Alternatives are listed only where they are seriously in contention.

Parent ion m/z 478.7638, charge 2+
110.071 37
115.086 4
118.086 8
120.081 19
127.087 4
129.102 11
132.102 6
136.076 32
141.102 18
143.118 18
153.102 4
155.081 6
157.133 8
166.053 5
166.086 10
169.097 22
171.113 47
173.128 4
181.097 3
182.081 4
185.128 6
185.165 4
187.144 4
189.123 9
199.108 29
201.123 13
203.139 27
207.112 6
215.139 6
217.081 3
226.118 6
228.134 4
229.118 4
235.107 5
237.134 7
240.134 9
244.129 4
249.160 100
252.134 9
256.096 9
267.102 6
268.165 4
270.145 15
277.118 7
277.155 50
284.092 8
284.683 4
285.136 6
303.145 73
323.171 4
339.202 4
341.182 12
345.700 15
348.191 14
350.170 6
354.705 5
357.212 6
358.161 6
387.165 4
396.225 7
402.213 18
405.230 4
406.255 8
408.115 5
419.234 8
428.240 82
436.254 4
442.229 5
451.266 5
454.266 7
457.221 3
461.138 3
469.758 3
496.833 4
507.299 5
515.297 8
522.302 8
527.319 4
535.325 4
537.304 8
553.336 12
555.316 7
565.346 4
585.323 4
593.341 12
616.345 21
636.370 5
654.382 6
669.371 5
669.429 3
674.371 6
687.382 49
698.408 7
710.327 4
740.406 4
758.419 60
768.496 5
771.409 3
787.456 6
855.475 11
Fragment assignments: 166.09 (y1 +F), 303.15 (y2 +H), 402.21 (y3 +V), 515.30 (y4 +I), 616.35 (y5 +T), 687.38 (y6 +A), 758.42 (y7 +A), 855.48 (y8 +P), 428.24 (y8^2), 199.11 (b2 +TP), 270.15 (b3 +A), 341.18 (b4 +A), 442.23 (b5 +T), 555.32 (b6 +I), 654.38 (b7 +V), 396.23 (b8^2 +H), 285.14 (y2-H2O), 669.37 (y6-H2O), 740.41 (y7-H2O), 419.23 (y8-H2O^2), 181.10 (b2-H2O), 252.13 (b3-H2O), 323.17 (b4-H2O), 537.30 (b6-H2O), 636.37 (b7-H2O), 171.11 (a2), 527.32 (a6), 469.76 (p-H2O^2), 141.10 (int(PA-CO)), 169.10 (int(PA)), 187.14 (int(TI-CO)), 215.14 (int(TI)), 226.12 (int(AAT-H2O)), 237.13 (int(VH)), 240.13 (int(PAA)), 244.13 (int(AAT)), 357.21 (int(AATI)), 451.27 (int(TIVH)), 454.27 (int(PAATI)), 553.34 (int(PAATIV)), 110.07 (imm. H), 120.08 (imm. F)
Rank 1: TPAATIVHF
Match probability: 99%
Mods: none
Elemental formula: C45H69N11O12
Monoisotopic mass: 955.5127 Da
Cleavages seen: 8 of 8
Taxon: Homo sapiens
Precursor neutral mass: 955.513 Da
Order taken from the database: none

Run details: Material from Homo sapiens was analysed. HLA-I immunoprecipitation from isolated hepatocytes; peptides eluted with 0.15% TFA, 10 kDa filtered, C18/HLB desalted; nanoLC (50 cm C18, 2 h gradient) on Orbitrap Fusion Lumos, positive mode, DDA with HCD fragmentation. Sample details: extract: HLA-I bound peptides (immunoprecipitation). The samples were not digested with a protease. Instrument: Orbitrap Fusion Lumos; fragmentation: HCD.